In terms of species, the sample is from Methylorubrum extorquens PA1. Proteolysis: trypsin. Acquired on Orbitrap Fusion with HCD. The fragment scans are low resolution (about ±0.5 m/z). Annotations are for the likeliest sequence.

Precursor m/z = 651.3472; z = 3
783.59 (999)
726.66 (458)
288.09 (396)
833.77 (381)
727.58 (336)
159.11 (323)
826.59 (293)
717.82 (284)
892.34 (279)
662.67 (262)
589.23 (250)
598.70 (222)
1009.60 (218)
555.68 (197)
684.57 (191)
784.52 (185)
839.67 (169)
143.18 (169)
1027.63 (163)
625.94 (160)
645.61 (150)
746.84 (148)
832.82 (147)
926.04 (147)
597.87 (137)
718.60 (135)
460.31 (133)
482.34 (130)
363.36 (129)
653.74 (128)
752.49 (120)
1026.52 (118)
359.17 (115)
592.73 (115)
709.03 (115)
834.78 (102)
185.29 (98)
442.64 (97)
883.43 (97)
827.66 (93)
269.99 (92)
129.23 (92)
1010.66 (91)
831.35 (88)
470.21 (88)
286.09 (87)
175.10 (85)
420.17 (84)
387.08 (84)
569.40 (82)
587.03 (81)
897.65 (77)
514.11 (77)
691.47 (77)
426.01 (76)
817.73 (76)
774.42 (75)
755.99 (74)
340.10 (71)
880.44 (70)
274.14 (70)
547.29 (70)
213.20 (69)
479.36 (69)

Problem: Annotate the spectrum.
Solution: {"y1": 175.10, "b3": 288.09, "b4": 387.08, "y3": 460.31, "b5-H2O": 482.34, "y9^2": 569.40, "y4": 589.23, "y10^2": 597.87, "p-H2O^3": 645.61, "y11^2": 662.67, "y5 or y12^2": 726.66, "b14^2": 746.84, "y13-H2O^2": 774.42, "y13^2": 783.59, "y6": 839.67, "b16-H2O^2": 880.44, "y15^2": 897.65, "y16^2": 926.04, "y8": 1009.60, "y8 iso1": 1010.66}

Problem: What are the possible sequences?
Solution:
* TGEVLEEGKGLIHEVWR	99%